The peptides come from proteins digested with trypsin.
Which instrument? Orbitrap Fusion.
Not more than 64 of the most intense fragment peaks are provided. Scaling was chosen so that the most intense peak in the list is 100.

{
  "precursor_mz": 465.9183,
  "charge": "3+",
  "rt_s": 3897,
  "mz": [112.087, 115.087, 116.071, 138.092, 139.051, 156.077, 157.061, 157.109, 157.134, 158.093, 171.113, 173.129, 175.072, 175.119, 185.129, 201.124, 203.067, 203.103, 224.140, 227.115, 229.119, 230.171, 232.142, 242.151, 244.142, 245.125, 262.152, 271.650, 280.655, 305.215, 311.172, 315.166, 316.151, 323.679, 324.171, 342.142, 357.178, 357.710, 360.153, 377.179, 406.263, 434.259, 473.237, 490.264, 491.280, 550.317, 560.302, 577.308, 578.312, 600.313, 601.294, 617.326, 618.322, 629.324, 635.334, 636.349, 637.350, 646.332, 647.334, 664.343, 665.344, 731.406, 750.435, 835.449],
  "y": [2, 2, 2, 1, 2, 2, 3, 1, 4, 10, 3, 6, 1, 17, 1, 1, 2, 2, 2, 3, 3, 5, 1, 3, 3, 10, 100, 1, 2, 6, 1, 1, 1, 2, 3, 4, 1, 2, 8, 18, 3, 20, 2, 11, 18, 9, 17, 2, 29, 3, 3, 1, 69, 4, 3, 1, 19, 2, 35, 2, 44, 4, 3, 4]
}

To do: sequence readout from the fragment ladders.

A neutral mass of 1394.733 Da follows from the precursor at m/z 465.9183 with charge 3+.

y ladder, read from the C-terminal end, beginning with water plus a proton (19.018):
y1 175.119: +156.101 = R
y2 262.152: +87.033 = S
y3 377.179: +115.027 = D
y4 490.264: +113.085 = L/I
y 618.322: +128.058 = maybe Q, or A + G; order not shown
y 731.406: +113.084 = L/I
From: last y ion; to: whole peptide (MH+); difference: 664.33 = a gap that this step does not resolve

For the b series, read from the N-terminus and start from a proton (1.007):
b1 434.259: +433.252 = E with the terminal +304.21
b2 491.280: +57.021 = G
b3 578.312: +87.032 = S
b4 665.344: +87.032 = S
b6 835.449: +170.105 = maybe A + V, or G + L/I; order not shown

From b 835.449, y 618.322 and the neutral mass: 57.02 = G
From b 835.449, y 490.264 and the neutral mass: 71.03 = A

Result: (+304.21)-EGSSIGAIDSR, 1394.733 Da (calculated). The steps do not tell L from I, so the letters chosen there are not shown by the ladders.

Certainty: near certain, 99%
Ion assignments: immonium R-NH3 = 112.087, internal-SS-H2O = 157.061, y1-H2O = 157.109, internal-AI-CO = 157.134, y1-NH3 = 158.093, internal-IG = 171.113, internal-SI-CO = 173.129, internal-SS = 175.072, y1 = 175.119, internal-AI = 185.129, internal-SI = 201.124, internal-DS = 203.067, internal-ID = 229.119, internal-IGA = 242.151, y2-H2O = 244.142, y2-NH3 = 245.125, y2 = 262.152, intact tag = 305.215, internal-IDS = 316.151, internal-GAID = 357.178, y3-NH3 = 360.153, y3 = 377.179, a1 = 406.263, b1 = 434.259, y4-NH3 = 473.237, y4 = 490.264, b2 = 491.280, a3 = 550.317, b3-H2O = 560.302, b3 = 578.312, y6-H2O = 600.313, y6-NH3 = 601.294, y6 = 618.322, a4 = 637.350, b4-H2O = 647.334, b4 = 665.344, y7 = 731.406, b6 = 835.449